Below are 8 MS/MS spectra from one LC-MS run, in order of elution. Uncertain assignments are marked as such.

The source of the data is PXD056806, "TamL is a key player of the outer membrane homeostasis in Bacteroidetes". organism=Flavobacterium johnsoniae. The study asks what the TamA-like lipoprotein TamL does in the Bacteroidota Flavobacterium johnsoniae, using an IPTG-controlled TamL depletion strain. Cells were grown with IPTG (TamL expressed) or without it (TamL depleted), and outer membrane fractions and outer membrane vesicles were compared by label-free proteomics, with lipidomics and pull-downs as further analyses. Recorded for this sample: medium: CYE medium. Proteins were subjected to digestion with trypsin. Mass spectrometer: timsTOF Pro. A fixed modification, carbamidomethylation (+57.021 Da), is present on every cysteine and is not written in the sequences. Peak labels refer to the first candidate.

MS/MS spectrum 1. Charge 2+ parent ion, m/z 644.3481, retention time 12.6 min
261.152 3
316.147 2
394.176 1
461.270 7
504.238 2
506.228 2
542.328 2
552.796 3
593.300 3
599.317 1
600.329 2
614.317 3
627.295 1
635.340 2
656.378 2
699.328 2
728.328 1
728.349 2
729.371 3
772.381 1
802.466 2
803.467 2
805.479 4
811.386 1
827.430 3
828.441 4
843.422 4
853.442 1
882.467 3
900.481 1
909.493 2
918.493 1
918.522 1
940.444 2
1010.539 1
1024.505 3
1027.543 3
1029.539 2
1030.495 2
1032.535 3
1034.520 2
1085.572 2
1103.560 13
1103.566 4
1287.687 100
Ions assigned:
- y_2, 261.152
- y_4, 461.270
- y_9, 1103.566
- b_7, 827.430
- b_9, 1027.543
- y_9-H2O, 1085.572
- precursor-H2O^2, 635.340
- precursor, 1287.687
Ranking:
1) LAEKQEQLSNK [40%]

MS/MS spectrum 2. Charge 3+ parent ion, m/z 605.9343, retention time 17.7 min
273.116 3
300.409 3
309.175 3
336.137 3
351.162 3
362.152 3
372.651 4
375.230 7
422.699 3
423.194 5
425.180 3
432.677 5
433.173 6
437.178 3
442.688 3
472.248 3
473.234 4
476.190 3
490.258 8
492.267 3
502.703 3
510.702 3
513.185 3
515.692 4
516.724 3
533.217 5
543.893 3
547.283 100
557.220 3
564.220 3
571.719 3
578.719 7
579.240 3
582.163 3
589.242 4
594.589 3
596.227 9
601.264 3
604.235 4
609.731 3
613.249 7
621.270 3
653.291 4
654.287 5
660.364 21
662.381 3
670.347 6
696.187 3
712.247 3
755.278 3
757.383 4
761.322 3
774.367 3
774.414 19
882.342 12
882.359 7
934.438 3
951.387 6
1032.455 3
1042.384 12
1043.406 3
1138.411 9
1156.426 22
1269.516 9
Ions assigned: -
Ranking: none found

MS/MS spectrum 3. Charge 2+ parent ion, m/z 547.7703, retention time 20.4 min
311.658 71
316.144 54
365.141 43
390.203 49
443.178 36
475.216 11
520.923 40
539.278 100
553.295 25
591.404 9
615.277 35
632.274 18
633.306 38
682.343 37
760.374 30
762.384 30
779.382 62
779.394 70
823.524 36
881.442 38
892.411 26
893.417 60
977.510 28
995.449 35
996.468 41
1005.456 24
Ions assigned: -
Ranking: no peptide assigned

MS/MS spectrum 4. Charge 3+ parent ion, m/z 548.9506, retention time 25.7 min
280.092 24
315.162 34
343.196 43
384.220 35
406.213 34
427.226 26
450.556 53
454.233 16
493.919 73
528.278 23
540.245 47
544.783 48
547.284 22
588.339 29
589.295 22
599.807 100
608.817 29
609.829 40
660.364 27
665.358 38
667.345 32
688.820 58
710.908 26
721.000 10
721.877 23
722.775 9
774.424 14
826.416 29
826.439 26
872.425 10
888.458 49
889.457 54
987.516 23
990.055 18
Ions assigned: -
Ranking: unidentified

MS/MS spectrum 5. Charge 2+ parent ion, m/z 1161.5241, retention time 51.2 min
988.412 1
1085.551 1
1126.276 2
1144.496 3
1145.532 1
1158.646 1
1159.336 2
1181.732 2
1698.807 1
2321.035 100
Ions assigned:
- b_9, 988.412
- b_11, 1144.496
Ranking:
1) YAM[Oxidation]SSFDGLGVFSNREGDPEK [40%]

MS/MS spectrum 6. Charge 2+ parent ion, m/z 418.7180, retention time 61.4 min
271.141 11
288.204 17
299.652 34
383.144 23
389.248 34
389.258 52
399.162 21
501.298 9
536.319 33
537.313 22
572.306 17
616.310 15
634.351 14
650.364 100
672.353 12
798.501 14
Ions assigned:
- y_4, 536.319
- y_5, 650.364
Ranking:
1) ADNKFNK [55%]

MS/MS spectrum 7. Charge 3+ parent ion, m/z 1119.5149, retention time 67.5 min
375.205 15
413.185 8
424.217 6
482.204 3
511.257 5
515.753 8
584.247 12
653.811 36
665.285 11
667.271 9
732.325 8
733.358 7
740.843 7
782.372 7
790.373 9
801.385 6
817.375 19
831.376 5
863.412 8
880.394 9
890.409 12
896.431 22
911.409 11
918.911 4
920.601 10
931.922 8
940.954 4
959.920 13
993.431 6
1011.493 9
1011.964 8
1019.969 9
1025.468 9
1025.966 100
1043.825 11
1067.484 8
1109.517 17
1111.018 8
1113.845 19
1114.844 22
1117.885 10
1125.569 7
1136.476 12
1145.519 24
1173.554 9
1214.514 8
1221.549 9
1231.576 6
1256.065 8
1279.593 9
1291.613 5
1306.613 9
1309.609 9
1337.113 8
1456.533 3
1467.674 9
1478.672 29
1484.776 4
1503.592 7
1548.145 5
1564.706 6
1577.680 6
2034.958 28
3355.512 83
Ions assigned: -
Ranking: not identified

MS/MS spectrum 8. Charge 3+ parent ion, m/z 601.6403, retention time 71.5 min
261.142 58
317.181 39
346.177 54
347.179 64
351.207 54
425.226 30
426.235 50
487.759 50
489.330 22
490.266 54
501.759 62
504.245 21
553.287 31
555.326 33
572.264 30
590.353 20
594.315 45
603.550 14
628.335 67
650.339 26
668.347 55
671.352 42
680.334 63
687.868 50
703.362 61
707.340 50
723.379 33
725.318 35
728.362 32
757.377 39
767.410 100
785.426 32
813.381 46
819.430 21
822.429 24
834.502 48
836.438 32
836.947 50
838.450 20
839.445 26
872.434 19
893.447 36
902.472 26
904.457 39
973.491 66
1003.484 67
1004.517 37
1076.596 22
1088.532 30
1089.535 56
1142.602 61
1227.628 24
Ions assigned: -
Ranking: no peptide assigned